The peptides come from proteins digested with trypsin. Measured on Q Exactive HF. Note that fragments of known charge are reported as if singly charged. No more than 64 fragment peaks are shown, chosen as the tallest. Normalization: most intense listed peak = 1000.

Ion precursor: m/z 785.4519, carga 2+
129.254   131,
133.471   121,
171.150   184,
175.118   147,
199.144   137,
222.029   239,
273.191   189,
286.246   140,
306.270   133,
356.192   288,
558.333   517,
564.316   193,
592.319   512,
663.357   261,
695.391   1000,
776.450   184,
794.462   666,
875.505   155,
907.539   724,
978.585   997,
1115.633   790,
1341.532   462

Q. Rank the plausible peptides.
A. VVGQAHALVHAGGVVR (0.99)

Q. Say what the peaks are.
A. 171.150 = a2, 175.118 = y1, 199.144 = b2, 356.192 = int VGQA, 558.333 = y6, 592.319 = b6, 663.357 = b7, 695.391 = y7, 776.450 = b8, 794.462 = y8, 875.505 = b9, 907.539 = y9, 978.585 = y10, 1115.633 = y11

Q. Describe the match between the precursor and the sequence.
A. The computed m/z is 785.4522; the error is therefore -0.4 ppm.

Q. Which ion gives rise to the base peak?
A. Peak m/z 695.391 -> y7: the last 7 residues (HAGGVVR), charge 1+.

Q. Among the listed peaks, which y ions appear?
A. y1, y6, y7, y8, y9, y10 and y11.